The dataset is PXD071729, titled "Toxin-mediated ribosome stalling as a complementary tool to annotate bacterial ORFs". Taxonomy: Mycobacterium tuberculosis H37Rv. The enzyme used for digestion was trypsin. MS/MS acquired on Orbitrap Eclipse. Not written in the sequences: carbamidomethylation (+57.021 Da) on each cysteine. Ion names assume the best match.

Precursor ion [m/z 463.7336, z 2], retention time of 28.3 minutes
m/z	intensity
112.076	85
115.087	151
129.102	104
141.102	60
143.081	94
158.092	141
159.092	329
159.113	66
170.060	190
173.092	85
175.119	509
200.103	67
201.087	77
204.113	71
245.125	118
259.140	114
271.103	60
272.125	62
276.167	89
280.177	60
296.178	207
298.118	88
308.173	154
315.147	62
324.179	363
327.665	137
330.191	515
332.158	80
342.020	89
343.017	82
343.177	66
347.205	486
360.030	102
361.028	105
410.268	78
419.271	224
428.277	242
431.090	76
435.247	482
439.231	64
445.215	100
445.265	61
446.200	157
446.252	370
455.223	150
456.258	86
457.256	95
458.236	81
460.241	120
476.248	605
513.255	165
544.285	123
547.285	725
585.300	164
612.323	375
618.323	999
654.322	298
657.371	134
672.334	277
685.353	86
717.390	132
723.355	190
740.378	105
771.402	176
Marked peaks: 158.09 (y1-NH3), 159.09 (imm W), 175.12 (y1), 298.12 (b2-NH3), 315.15 (b2), 455.22 (p-NH3 2+), 513.26 (y4), 612.32 (y5), 723.36 (y6-NH3), 740.38 (y6)
Peptide candidates:
- WQVSNHR, probability 99%
Calculated mass: 925.4518 Da | Bonds covered: 4 of 6 | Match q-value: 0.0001 | Protein match: Possible beta-1,3-glucanase (Rv0315, O07242) | Protein's organism: Mycobacterium tuberculosis | Measured neutral mass: 925.453 Da | Residues the ladder does not order: S4-H6
Probably co-isolated: KQAQESVAAEATR, charge 3, m/z 463.58; its peaks: 276.17 (y2), 347.21 (y3), 456.26 (b4), 476.25 (y4), 547.29 (y5), 585.30 (b5), 618.32 (y6), 672.33 (b6), 717.39 (y7), 771.40 (b7)